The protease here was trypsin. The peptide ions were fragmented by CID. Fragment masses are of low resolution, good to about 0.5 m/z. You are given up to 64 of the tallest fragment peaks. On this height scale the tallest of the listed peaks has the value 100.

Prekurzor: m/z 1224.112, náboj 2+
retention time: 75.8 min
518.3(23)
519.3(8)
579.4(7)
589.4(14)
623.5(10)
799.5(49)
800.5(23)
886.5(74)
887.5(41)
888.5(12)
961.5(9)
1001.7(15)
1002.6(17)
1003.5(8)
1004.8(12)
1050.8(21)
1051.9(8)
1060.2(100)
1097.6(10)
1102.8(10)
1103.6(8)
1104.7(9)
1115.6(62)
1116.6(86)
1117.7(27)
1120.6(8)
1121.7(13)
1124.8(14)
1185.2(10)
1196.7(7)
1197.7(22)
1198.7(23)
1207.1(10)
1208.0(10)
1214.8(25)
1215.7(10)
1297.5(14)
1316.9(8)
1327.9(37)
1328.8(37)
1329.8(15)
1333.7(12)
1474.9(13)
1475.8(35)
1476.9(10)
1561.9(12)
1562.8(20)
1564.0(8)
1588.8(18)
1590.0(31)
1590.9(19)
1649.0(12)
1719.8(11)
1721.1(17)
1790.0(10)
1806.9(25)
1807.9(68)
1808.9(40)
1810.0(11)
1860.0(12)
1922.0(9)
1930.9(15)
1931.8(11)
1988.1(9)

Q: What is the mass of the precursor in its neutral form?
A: 2446.209 Da. Working: subtract the proton mass 1.00728 from the m/z, then multiply by 2.

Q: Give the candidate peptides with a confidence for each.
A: ISEPTISMNFIVNDSPLAGQEGK
Confidence: very strong

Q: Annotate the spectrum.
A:
- y9, 886.5
- y11, 1115.6
- y8, 799.5
- y9 isotope, 887.5
- y13, 1327.9
- y13 isotope, 1328.8
- y12, 1214.8
- y17, 1806.9
- y5, 518.3
- y8 isotope, 800.5
- y12-NH3, 1197.7
- y15, 1588.8
- y10, 1001.7
- y6, 589.4
- y14, 1474.9
- b14, 1561.9
- y16, 1719.8
- y11-H2O, 1097.6
- y12 isotope, 1215.7
- b6-H2O, 623.5
- y5 isotope, 519.3
- b10, 1120.6
- y12-H2O, 1196.7

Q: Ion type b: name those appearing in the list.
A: b10 and b14.

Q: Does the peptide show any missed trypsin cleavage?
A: No missed cleavages.

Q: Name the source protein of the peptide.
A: Large ribosomal subunit assembly factor BipA (bipA, A0A1M6AWE5, Butyrivibrio fibrisolvens), residues 307 to 329.

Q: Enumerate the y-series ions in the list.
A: y5, y6, y8, y9, y10, y11, y12, y13, y14, y15, y16 and y17.